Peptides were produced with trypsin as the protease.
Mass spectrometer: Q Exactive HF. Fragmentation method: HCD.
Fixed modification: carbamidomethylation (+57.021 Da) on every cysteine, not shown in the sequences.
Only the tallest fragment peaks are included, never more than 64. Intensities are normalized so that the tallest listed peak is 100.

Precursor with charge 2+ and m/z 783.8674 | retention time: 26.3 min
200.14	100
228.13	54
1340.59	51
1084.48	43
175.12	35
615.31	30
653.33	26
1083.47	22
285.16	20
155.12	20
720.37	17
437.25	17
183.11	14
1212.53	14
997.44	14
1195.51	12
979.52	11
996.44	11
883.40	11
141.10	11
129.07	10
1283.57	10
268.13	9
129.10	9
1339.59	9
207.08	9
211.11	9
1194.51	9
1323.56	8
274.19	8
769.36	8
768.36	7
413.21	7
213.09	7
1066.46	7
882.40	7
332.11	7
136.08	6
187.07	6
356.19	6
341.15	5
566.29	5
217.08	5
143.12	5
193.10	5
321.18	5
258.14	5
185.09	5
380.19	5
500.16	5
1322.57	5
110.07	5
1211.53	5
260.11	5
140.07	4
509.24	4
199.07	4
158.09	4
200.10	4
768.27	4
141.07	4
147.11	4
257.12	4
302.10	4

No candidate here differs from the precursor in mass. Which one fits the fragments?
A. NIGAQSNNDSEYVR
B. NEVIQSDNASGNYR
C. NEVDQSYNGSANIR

(A)

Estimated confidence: very likely, 90%
Peak assignments: 200.14 [a2], 228.13 [b2], 175.12 [y1], 653.33 [y5], 1083.47 [y9], 285.16 [b3], 437.25 [y3], 1195.51 [y10-NH3 13C], 996.44 [y8], 129.07 [internal-GA], 268.13 [b3-NH3], 1339.59 [y12], 211.11 [b2-NH3], 1194.51 [y10-NH3], 274.19 [y2], 768.36 [y6], 882.40 [y7], 332.11 [internal-DSE], 136.08 [immonium Y], 356.19 [b4], 566.29 [y4], 217.08 [internal-SE], 1322.57 [y12-NH3], 1211.53 [y10], 199.07 [internal-SE-H2O], 158.09 [y1-NH3], 200.10 [internal-AQ], 257.12 [internal-GAQ]